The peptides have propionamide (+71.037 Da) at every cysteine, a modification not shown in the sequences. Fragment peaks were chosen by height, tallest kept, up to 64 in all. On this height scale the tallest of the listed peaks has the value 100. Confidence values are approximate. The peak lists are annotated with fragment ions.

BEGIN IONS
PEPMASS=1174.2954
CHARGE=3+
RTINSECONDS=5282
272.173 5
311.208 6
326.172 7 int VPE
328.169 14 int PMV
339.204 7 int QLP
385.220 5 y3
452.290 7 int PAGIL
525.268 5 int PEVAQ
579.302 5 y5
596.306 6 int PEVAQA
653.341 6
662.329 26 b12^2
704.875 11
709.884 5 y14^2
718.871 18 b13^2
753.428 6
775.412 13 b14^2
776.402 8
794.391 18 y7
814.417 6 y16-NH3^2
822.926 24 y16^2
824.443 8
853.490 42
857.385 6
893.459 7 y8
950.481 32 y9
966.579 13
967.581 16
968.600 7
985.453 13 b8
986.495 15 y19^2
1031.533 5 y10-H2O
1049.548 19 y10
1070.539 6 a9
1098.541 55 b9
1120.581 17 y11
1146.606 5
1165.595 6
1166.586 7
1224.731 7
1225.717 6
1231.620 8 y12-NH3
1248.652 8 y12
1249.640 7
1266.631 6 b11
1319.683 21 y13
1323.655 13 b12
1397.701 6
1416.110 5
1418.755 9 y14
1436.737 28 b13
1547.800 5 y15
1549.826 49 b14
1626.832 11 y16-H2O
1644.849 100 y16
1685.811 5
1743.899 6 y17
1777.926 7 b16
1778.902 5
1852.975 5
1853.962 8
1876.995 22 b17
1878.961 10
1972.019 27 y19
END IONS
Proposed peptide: MPYLSHQQLPAGILPMVPEVAQAVGVSQGHHTK (prob. 90%)
Modified residues: none | Elemental formula: C157H250N44O44S2 | Error: +14.9 ppm | Bond coverage: 19 of 32 | From protein: Double-stranded RNA-binding protein Staufen homolog 1 (STAU1, O95793) | Species: Homo sapiens | Precursor neutral mass: 3519.864 Da

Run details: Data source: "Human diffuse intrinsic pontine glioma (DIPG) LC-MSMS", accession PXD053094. Source organism: Homo sapiens. Experimental condition: material: anti-Flag immunoprecipitate from whole-cell lysate; extract: Flag affinity pull-down, SDS-PAGE gel bands. The enzyme used for digestion was trypsin. Precursors were fragmented using HCD; instrument: Q Exactive HF.